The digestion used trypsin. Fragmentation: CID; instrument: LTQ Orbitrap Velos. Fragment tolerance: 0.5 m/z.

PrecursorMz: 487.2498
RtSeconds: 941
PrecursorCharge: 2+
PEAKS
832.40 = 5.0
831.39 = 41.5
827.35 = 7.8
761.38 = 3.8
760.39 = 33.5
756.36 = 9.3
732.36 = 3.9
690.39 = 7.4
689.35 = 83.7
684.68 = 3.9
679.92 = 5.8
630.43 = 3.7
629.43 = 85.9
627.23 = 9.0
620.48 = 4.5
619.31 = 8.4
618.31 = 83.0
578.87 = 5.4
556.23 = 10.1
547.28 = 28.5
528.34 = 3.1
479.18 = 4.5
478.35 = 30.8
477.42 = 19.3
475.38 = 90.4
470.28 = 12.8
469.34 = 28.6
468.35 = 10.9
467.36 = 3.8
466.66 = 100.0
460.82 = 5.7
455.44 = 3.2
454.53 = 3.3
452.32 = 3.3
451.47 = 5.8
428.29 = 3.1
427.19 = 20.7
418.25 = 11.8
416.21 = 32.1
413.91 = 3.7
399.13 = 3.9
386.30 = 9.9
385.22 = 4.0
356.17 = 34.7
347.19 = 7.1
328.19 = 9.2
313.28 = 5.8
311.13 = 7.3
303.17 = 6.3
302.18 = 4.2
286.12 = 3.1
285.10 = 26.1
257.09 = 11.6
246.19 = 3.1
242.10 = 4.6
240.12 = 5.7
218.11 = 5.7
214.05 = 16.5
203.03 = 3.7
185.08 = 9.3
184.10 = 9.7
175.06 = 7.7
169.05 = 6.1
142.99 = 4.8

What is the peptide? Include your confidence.
1. AAAAAAEAEAK [99%]

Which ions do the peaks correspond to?
689.35 -> y7 | 618.31 -> y6 | 831.39 -> y9 | 356.17 -> b5 | 760.39 -> y8 | 416.21 -> y9++ | 478.35 -> parent-H2O++ | 547.28 -> y5 | 285.10 -> b4 | 427.19 -> b6 | 214.05 -> b3 | 418.25 -> y4 | 257.09 -> a4 | 556.23 -> b7 | 756.36 -> b9 | 328.19 -> a5 | 627.23 -> b8 | 619.31 -> y6 iso1 | 827.35 -> b10 | 690.39 -> y7 iso1 | 347.19 -> y3 | 218.11 -> y2 | 832.40 -> y9 iso1 | 142.99 -> b2 | 761.38 -> y8 iso1 | 428.29 -> b6 iso1

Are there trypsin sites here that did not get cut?
No site was missed.

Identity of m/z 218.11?
m/z 218.11 = y2; the last 2 residues (AK), charge 1+.

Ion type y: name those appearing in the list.
y2, y3, y4, y5, y6, y7, y8 and y9.

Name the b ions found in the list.
b2, b3, b4, b5, b6, b7, b8, b9 and b10.